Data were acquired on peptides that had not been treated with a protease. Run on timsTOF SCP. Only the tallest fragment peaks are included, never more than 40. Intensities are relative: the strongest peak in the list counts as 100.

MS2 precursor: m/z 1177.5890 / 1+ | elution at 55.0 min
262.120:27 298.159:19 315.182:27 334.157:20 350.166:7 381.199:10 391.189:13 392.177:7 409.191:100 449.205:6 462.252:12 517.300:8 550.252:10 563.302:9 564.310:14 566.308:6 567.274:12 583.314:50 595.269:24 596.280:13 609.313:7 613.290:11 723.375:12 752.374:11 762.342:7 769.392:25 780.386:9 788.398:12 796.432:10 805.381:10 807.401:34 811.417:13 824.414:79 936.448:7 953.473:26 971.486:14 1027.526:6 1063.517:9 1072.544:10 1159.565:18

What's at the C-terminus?
S = serine.

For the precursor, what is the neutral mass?
1176.582 Da, calculated as (m/z − 1.00728) × 1.

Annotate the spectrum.
583.314 y5; 769.392 y6; 1063.517 y8; 262.120 b2; 409.191 b3; 595.269 b4; 723.375 b5; 824.414 b6; 971.486 b7; 1072.544 b8; 752.374 y6-NH3; 953.473 b7-H2O; 381.199 a3; 567.274 a4; 1159.565 prec-H2O; 315.182 int. WK; 334.157 int. FW; 462.252 int. FWK; 563.302 int. FWKT; 596.280 b4 13C

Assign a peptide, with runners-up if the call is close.
NFFWKTFTS
Probability correct: 99%
Close rivals: n/a

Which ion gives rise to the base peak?
The ion b3 accounts for m/z 409.191: the first 3 residues (NFF), charge 1+.